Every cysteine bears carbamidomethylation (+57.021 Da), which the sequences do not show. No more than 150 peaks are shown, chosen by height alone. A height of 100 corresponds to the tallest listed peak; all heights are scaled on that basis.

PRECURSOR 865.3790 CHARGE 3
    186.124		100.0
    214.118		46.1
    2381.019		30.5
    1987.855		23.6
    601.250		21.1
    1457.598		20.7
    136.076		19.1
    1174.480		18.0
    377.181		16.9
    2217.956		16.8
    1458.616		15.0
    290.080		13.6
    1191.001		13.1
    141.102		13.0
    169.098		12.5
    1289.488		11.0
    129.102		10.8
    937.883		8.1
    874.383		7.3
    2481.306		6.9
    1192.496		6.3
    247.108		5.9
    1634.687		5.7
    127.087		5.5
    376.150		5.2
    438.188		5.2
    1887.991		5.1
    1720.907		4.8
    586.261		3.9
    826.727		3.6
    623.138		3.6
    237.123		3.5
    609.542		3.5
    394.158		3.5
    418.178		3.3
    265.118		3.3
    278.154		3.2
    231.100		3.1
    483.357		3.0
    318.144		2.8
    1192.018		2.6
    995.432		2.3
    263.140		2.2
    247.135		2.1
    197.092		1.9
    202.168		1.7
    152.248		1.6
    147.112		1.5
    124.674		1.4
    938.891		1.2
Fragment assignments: {"129.10": "y1-H2O", "136.08": "imm Y", "141.10": "internal PA-CO", "147.11": "y1", "169.10": "internal PA", "186.12": "a2", "197.09": "b2-NH3", "214.12": "b2", "231.10": "internal TE", "237.12": "internal YT-CO", "247.11": "internal YT-H2O", "263.14": "internal VY", "265.12": "internal YT", "278.15": "y2", "290.08": "internal CE", "376.15": "internal YTE-H2O", "377.18": "b3", "394.16": "internal YTE", "418.18": "internal CEK", "438.19": "y3", "601.25": "y4", "874.38": "y7", "937.88": "y16²⁺", "1174.48": "y10", "1191.00": "y20²⁺", "1289.49": "y11", "1457.60": "y13", "1987.86": "y17", "2217.96": "y19", "2381.02": "y20"}
Putative peptide: NVYTEICEKPAN[Deamidated]GNESSVYCMK - very likely, 95%
Modified residues: deamidation on N12 | Chemical formula: C108H168N28O40S3 | Monoisotopic mass: 2593.1135 Da | Precursor mass error: +0.7 ppm | Share of listed intensity explained: 84% | Bond coverage: 12 of 21 | Protein: Acyl-CoA synthetase (PF3D7_0731600, Q8I6Z1) | Position in protein: 29-50 | Protein's organism: Plasmodium falciparum | Neutral mass: 2593.115 Da

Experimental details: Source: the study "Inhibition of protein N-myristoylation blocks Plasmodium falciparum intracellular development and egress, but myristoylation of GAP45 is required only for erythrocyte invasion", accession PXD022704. The sample derives from Plasmodium falciparum 3D7. Conditions of this sample: strain: 3D7; material: schizont-stage parasites (saponin-lysed infected erythrocytes); treatment: vehicle (DMSO); time: 11 hours labelling, 34 to 45 hours post-invasion; medium: RPMI 1640 with Albumax II; extract: YnMyr-labelled proteins, neutravidin enriched. The proteins underwent trypsin digestion. The mass spectrometer used for acquisition was Q Exactive.